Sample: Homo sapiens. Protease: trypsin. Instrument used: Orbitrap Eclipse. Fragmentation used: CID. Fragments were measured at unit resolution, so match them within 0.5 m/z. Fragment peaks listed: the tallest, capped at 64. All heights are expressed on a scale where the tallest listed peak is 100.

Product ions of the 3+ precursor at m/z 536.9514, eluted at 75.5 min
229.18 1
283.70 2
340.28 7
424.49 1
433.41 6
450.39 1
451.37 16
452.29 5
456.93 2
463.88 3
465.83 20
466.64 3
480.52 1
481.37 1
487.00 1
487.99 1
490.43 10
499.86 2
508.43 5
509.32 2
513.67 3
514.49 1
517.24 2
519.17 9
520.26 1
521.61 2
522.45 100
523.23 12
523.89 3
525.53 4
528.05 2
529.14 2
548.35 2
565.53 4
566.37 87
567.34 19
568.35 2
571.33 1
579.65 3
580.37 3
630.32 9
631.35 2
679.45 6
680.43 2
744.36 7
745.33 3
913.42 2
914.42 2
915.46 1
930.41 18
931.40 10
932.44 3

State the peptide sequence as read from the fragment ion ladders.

From precursor m/z 536.9514 and charge 3+, the neutral mass comes to 1607.832 Da.

y series | from C-terminus | start H2O + H+ (19.018):
y1 451.37: +432.35 = K(+304.21)
y2 566.37: +115.00 = D
y3 679.45: +113.08 = L/I
From: last y ion; to: whole peptide (MH+); difference: 929.39 = a gap (residues unknown)

Beginning at a proton (1.007), read the b ions from the N-terminus:
b? 517.24: +516.23 = a gap (residues unknown)
b? 630.32: +113.08 = L/I
b? 744.36: +114.04 = N
b? 930.41: +186.05 = W
Remainder from the last b ion to MH+ minus water: 660.42 = a gap (residues unknown)

So far the sequence reads [516.23]LNWLDK(+304.21), with masses in place of the unread parts. L is written for L/I.

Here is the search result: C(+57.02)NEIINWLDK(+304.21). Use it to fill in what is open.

Gap 516.23 -> C(+57.02)NEI (516.200)
The peptide's calculated mass is 1607.830 Da.

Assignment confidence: confident, 99%
Labelled peaks: 451.37 -> y1+ +K(+304.21) | 566.37 -> y2+ +D | 679.45 -> y3+ +L | 340.28 -> y3++ | 490.43 -> y5++ +NW | 517.24 -> b4+ | 630.32 -> b5+ +I | 744.36 -> b6+ +N | 930.41 -> b7+ +W | 465.83 -> b7++ | 522.45 -> b8++ +L | 548.35 -> y2-H2O+ | 452.29 -> y1+ iso1 | 567.34 -> y2+ iso1 | 631.35 -> b5+ iso1 | 680.43 -> y3+ iso1 | 745.33 -> b6+ iso1 | 931.40 -> b7+ iso1